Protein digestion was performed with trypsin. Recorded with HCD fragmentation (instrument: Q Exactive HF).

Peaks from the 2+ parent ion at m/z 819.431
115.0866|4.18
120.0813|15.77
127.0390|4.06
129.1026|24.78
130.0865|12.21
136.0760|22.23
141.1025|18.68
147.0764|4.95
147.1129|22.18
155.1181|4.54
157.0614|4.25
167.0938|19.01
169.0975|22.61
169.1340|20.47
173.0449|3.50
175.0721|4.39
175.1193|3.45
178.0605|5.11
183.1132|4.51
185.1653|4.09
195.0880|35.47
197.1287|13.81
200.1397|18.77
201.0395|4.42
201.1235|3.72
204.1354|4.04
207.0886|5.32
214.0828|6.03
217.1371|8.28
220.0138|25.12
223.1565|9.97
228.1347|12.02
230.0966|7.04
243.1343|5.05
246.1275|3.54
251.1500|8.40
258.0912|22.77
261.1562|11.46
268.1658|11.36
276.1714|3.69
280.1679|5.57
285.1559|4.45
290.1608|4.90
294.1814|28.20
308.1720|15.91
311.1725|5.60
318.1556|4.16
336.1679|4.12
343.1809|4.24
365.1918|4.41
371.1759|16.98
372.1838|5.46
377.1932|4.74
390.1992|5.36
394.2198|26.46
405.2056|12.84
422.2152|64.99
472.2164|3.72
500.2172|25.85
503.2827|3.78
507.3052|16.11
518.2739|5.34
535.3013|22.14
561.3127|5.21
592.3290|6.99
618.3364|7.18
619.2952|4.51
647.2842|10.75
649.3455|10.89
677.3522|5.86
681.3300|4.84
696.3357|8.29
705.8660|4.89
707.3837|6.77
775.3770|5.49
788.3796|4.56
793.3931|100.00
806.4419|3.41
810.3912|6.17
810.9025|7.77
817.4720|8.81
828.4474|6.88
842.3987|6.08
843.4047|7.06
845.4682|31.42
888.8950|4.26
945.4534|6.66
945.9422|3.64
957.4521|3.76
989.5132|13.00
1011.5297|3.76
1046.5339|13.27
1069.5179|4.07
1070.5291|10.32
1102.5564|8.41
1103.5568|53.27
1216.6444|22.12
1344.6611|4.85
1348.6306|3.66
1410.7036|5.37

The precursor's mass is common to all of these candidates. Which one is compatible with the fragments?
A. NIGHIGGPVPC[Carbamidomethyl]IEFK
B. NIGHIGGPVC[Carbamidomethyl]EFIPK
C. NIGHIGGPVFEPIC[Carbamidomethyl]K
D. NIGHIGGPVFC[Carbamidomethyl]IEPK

Option A.

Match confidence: 99%
Identified fragments:
Imm-F 120.0813
y1-18 129.1026
y1-17 130.0865
y1 147.1129
int GH-28 167.0938
int PV-28 169.1340
int GH 195.0880
int PV 197.1287
a2 200.1397
int HI-28 223.1565
b2 228.1347
int PC[Carbamidomethyl]-28 230.0966
int IE 243.1343
int HI 251.1500
int PC[Carbamidomethyl] 258.0912
y2-18 276.1714
b3 285.1559
y2 294.1814
int IGH 308.1720
int GGPV 311.1725
b8-17^2 365.1918
int PC[Carbamidomethyl]I 371.1759
a4 394.2198
b4 422.2152
int PC[Carbamidomethyl]IE 500.2172
a5 507.3052
b5-17 518.2739
b5 535.3013
b6 592.3290
int PC[Carbamidomethyl]IEF 647.2842
b7 649.3455
y12^2 677.3522
y5 696.3357
y13^2 705.8660
y6-18 775.3770
y6 793.3931
a9 817.4720
b9-17 828.4474
b9 845.4682
y8 989.5132
y9 1046.5339
b11 1102.5564
y10 1103.5568
y11 1216.6444
b13 1344.6611
y13 1410.7036